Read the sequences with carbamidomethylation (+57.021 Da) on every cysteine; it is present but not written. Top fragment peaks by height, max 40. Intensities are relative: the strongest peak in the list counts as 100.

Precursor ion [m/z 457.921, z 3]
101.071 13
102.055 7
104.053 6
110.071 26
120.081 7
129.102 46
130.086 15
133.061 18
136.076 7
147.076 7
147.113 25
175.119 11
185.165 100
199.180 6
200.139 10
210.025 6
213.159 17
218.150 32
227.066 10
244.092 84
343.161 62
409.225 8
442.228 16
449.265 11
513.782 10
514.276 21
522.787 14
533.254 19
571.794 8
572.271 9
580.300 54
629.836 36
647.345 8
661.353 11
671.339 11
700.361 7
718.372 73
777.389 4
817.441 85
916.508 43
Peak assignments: 147.11 [y1 +K], 218.15 [y2 +A], 533.25 [y5 +GEE], 661.35 [y6 +K], 718.37 [y7 +G], 817.44 [y8 +V], 409.23 [y8^2], 916.51 [y9 +V], 522.79 [y10^2 +Q], 580.30 [y11^2 +D], 629.84 [y12^2 +V], 213.16 [b2 +IV], 129.10 [y1-H2O], 130.09 [y1-NH3], 200.14 [y2-H2O], 700.36 [y7-H2O], 513.78 [y10-H2O^2], 514.28 [y10-NH3^2], 185.17 [a2], 244.09 [DQ internal], 343.16 [VDQ internal], 442.23 [VDQV internal], 101.07 [Q immonium], 102.06 [E immonium]
Best candidate: IVDQVVGKGEEAK - 99%
Intensity explained: 84% | Backbone bonds with an ion: 10 of 12 | Species: Drosophila melanogaster | Precursor neutral mass: 1370.741 Da | Order not fixed by the main ion series: G9-E11

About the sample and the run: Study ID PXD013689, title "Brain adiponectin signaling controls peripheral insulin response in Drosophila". Sample origin: Drosophila melanogaster. Co-immunoprecipitation mass spectrometry was used to find endogenous interactors of the Drosophila adiponectin receptor (AdipoR). Myc-tagged AdipoR was pulled down with anti-Myc beads from larvae that express it ubiquitously. Wild-type larvae and larvae expressing an unrelated Myc-tagged seven-pass membrane protein (Smo-myc) served as negative controls, and co-expression with human adiponectin served as a positive control, each in triplicate. Conditions of this sample: material: whole larvae lysate; extract: anti-Myc immunoprecipitation. The protease here was trypsin. Instrument = Q Exactive.